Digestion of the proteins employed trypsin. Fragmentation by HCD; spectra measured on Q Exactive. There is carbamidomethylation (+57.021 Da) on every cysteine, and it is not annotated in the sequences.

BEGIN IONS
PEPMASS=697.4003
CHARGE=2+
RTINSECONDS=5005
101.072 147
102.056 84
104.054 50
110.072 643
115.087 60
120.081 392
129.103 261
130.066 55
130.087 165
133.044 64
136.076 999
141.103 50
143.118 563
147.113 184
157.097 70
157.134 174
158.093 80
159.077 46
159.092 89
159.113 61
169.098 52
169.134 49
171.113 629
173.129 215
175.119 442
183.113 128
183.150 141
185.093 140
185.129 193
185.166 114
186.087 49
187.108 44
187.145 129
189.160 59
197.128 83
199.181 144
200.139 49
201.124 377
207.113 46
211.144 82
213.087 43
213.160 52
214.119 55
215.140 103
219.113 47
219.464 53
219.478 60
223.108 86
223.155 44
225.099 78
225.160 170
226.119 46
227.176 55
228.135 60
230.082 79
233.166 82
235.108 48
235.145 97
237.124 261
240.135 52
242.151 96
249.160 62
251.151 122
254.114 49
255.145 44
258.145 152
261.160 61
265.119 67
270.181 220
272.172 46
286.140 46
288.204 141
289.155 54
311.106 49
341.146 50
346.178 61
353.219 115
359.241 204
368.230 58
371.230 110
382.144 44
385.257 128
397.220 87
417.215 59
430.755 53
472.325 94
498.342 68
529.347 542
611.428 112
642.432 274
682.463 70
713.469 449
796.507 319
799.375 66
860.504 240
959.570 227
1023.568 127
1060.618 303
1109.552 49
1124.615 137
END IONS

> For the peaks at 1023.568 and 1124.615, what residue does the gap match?
That is a gap of 101.047, so it matches threonine (T) (residue mass 101.048).

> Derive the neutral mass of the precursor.
1392.786 Da = 2 × (m/z − 1.00728).

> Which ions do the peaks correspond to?
175.12 -> y1+; 288.20 -> y2+; 359.24 -> y3+; 472.33 -> y4+; 529.35 -> y5+; 642.43 -> y6+; 713.47 -> y7+; 860.50 -> y8+; 430.76 -> y8++; 1023.57 -> y9+; 1124.62 -> y10+; 171.11 -> b2+; 270.18 -> b3+; 371.23 -> b4+; 158.09 -> y1-NH3+; 796.51 -> y8-CH4SO+; 959.57 -> y9-CH4SO+; 1060.62 -> y10-CH4SO+; 353.22 -> b4-H2O+; 143.12 -> a2+; 242.15 -> internal-ALG; 382.14 -> internal-YM(+15.99)A; 104.05 -> M immonium; 136.08 -> Y immonium

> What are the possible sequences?
1. GLVTYM(+15.99)ALGLALR	near certain